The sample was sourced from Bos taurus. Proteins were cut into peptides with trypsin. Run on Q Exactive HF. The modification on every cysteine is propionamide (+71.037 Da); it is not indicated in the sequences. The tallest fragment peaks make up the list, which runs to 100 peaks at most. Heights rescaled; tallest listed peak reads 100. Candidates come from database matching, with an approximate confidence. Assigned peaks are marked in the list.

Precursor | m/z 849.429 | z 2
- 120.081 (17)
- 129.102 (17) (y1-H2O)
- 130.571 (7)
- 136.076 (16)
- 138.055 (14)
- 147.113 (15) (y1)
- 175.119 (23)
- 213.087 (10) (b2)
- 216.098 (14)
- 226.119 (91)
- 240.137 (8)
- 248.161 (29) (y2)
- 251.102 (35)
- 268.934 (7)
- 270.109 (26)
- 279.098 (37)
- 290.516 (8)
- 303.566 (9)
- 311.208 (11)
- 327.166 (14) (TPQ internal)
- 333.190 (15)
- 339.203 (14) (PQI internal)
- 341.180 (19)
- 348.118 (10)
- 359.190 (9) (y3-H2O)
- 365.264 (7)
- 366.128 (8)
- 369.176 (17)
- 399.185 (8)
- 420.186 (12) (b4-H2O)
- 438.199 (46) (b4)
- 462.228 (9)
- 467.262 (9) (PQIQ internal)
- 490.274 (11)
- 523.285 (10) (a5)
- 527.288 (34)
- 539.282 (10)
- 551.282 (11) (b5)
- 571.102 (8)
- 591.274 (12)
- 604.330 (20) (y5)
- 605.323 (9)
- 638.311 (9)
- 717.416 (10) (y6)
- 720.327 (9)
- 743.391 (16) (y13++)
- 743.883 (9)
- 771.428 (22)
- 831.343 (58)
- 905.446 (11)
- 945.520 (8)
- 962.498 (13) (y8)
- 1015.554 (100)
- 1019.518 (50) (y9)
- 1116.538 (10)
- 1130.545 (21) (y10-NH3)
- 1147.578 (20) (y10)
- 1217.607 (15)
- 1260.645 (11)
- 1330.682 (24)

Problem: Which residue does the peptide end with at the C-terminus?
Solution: Lysine [K].

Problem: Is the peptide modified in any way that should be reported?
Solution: Yes, the peptide bears cyclisation to pyroglutamate on the N-terminus.

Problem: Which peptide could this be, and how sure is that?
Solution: [Gln->pyro-Glu]-QTPQIQGNMINLETK, probability 99%
Probable second peptide in the scan: DPGVITYDLPTPPGEK (2+), giving b3 (270.109), b4 (369.176), y11 (1217.607), y12 (1330.682)